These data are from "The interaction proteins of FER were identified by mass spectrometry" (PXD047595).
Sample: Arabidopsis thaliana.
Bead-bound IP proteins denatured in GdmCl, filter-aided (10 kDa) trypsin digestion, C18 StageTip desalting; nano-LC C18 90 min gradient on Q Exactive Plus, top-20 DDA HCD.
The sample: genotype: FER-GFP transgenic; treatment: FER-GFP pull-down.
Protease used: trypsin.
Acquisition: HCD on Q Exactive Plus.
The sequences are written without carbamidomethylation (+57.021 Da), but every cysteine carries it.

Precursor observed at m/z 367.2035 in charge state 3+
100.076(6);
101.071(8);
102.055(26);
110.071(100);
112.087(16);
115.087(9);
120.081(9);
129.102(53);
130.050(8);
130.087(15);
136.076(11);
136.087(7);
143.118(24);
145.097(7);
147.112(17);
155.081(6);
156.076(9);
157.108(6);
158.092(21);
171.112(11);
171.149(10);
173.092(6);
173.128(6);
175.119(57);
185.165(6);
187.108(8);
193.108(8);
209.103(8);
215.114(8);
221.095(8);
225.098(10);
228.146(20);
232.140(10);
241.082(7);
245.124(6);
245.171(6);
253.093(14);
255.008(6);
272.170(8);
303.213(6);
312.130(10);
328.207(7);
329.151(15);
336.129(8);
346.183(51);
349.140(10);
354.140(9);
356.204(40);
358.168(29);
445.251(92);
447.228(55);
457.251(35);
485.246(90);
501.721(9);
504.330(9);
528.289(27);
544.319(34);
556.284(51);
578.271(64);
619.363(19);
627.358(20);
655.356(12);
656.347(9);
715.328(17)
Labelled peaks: y1 +R (175.119), y2 +G (232.140), y3 +N (346.183), y4 +V (445.251), y5 +V (544.319), b2 +RA (228.146), b3 +Q (356.204), b4 +E (485.246), b5 +A (556.284), b6 +V (655.356), y1-H2O (157.108), y1-NH3 (158.092), y2-NH3 (215.114), a3 (328.207), a4 (457.251), a5 (528.289), a6 (627.358), immonium Q (101.071), immonium E (102.055), immonium R-NH3 (112.087)
Best candidate: RAQEAVVNGR
How sure: 99%
PTMs: none | Chemical formula: C44H78N18O15 | Monoisotopic mass: 1098.5894 Da | Cleavages seen: 8 of 9 | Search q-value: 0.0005 | Observed mass: 1098.589 Da | Residues the ladder does not order: R1-A2